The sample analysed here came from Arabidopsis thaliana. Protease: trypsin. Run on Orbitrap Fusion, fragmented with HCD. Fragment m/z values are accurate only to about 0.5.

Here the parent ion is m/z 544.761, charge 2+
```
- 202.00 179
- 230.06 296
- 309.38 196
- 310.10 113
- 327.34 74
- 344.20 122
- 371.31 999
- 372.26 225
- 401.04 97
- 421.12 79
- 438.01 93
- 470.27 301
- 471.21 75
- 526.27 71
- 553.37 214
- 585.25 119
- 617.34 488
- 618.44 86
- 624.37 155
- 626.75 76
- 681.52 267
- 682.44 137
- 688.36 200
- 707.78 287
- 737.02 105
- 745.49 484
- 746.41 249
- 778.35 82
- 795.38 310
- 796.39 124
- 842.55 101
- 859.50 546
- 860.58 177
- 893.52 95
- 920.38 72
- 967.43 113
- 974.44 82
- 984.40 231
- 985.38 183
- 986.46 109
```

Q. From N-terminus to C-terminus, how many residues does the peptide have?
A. 10 residues.

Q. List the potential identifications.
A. NDNGAM(ox)VPVR
Certainty: 99%

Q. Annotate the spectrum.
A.
202.00  a_2
230.06  b_2
309.38  y_5(2+)
344.20  b_3
371.31  y_3
372.26  y_3 iso1
401.04  b_4
470.27  y_4
471.21  y_4 iso1
617.34  y_5
618.44  y_5 iso1
688.36  y_6
745.49  y_7
746.41  y_7 iso1
859.50  y_8
860.58  y_8 iso1
974.44  y_9

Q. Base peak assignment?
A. The peak at m/z 371.31 is y_3: the last 3 residues (PVR), charge 1+.

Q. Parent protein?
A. S-adenosylmethionine synthase 2 (SAM2, P17562), residues 178 to 187 (other genes whose proteins hold it: 2).

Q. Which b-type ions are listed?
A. b2, b3 and b4.

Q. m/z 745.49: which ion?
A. At m/z 745.49 the ion is y_7, which denotes the last 7 residues (GAMVPVR), charge 1+.